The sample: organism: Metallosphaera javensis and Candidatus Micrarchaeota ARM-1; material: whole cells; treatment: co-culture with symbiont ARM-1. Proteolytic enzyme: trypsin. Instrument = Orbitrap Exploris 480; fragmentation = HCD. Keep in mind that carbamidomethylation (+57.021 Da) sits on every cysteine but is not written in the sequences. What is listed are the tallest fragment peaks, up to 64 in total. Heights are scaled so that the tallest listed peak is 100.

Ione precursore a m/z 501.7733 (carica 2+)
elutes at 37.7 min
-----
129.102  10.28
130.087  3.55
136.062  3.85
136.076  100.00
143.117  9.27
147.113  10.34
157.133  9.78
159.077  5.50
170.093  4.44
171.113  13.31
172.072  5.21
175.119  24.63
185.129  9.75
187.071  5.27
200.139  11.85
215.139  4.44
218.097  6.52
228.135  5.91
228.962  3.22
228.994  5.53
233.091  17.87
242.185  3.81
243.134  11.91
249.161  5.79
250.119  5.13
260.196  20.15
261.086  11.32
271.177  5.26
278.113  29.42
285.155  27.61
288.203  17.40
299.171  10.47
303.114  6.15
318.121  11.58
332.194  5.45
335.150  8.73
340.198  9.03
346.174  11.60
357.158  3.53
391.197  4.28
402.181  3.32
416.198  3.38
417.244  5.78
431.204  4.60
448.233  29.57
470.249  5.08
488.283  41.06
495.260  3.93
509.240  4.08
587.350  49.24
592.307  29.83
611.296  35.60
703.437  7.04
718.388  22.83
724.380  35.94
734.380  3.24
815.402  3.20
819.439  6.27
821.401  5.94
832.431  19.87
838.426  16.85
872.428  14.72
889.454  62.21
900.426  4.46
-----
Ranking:
1. IGNMVAELR: high
Precursor error: -0.8 ppm | Explained intensity: 37% | Bonds covered: 8 of 8 | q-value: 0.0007 | Order taken from the database: none
Peak assignments: 175.119: y1; 288.203: y2; 417.244: y3; 488.283: y4; 587.350: y5; 718.388: y6; 832.431: y7; 889.454: y8; 171.113: b2; 285.155: b3; 416.198: b4; 271.177: y2-NH3; 815.402: y7-NH3; 872.428: y8-NH3; 143.117: a2; 303.114: int(GNM); 402.181: int(GNMV)